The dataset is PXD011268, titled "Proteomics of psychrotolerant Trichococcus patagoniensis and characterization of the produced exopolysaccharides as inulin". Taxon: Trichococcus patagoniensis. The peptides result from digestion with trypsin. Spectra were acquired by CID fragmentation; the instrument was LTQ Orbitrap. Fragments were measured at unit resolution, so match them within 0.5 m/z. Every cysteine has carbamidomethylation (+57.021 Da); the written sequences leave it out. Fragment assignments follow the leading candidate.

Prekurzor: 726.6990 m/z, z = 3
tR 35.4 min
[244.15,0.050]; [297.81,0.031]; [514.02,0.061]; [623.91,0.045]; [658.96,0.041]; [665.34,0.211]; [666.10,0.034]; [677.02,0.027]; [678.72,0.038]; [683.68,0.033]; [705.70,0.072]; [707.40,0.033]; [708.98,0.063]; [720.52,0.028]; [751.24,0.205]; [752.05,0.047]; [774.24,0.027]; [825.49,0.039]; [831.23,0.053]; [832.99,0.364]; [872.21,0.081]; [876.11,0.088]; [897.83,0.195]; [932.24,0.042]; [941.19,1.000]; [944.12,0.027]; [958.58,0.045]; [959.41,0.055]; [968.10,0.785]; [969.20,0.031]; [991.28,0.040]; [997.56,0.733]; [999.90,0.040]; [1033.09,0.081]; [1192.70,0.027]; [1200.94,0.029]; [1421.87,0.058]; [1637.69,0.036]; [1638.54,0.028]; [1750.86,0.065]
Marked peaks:
- 244.15: y2
- 751.24: y14(2+)
- 897.83: y16(2+)
- 941.19: y17(2+)
- 997.56: y18(2+)
- 665.34: y18(3+)
- 1033.09: y19(2+)
- 514.02: b5
- 677.02: b6
- 991.28: b10
- 968.10: b18(2+)
- 944.12: y8-17
- 832.99: y15(2+) or y7
- 720.52: parent-18(3+)
Candidates:
  LAISEYGAEGILQYHSSDPK: 90%
PTMs: none; Calculated mass: 2177.0641 Da; Cleavages seen: 8 of 19; Protein's organism: Trichococcus patagoniensis; Observed mass: 2177.075 Da